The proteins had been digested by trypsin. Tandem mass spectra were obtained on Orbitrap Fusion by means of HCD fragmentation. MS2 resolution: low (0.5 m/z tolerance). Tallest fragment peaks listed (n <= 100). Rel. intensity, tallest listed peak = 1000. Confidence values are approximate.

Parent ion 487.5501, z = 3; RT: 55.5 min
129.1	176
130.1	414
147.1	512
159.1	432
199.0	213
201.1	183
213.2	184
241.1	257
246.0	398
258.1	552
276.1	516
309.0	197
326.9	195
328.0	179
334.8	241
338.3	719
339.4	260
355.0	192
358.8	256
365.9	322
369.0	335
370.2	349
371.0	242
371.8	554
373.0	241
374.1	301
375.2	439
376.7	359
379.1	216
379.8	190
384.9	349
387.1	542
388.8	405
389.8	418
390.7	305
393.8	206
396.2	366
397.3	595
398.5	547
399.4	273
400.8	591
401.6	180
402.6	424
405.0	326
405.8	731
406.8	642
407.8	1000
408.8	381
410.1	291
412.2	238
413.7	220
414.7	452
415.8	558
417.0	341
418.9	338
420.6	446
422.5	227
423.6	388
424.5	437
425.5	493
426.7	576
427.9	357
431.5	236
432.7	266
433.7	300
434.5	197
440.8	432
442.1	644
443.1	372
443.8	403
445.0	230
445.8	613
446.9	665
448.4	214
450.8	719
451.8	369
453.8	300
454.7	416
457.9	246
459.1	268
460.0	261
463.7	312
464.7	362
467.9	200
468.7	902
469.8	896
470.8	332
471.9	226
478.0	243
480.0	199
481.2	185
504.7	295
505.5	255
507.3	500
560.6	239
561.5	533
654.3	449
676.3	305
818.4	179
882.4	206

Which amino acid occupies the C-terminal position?
Lysine [K].

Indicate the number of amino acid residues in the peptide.
It contains 11 residues.

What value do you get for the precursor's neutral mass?
1459.628 Da. Working: subtract the proton mass 1.00728 from the m/z, then multiply by 3.

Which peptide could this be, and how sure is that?
1. EEEHM[Oxidation]IDWVEK	0.99

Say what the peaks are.
129.1 [y1-H2O] | 147.1 [y1] | 159.1 [immonium W] | 241.1 [b2-H2O] | 276.1 [y2] | 358.8 [y8^3+] | 375.2 [y3] | 450.8 [b7^2+] | 468.7 [y7^2+] | 676.3 [y5]

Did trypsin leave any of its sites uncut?
It has none.

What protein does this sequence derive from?
ATP synthase peripheral stalk subunit b, mitochondrial (Atp5pb, Q9CQQ7), residues 211 to 221.

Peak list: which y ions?
y1, y2, y3, y5, y7 and y8.

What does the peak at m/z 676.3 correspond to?
m/z 676.3 is y5: the last 5 residues (DWVEK), charge 1+.